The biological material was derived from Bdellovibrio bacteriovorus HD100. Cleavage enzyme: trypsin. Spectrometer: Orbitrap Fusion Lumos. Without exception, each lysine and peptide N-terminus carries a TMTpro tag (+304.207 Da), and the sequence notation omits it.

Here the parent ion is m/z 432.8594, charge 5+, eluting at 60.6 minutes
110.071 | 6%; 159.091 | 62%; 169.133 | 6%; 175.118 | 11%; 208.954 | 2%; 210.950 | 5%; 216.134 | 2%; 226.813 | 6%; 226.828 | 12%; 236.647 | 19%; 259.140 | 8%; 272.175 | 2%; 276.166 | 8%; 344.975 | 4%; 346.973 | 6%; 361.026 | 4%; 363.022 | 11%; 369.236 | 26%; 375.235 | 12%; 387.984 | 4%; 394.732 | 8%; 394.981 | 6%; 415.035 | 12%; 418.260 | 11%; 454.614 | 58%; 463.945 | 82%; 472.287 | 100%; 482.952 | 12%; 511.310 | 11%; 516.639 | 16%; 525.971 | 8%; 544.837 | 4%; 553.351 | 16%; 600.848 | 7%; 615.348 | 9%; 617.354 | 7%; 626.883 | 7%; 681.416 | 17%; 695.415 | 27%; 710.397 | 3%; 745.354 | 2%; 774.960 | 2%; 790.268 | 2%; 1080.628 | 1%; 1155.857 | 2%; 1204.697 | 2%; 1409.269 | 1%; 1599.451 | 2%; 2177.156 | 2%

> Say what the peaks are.
175.118 -> y1 | 276.166 -> y2 | 375.235 -> y3 | 472.287 -> y4 | 236.647 -> y4^2+ | 553.351 -> b4^2+ | 369.236 -> b4^3+ | 626.883 -> b5^2+ | 418.260 -> b5^3+ | 695.415 -> b6^2+ | 463.945 -> b6^3+ | 525.971 -> b7^3+ | 259.140 -> y2-NH3 | 544.837 -> b4-NH3^2+ | 1080.628 -> precursor^2+ | 110.071 -> H immonium | 159.091 -> W immonium

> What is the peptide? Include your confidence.
KRPDFHWIPVTR
Assignment confidence: 99%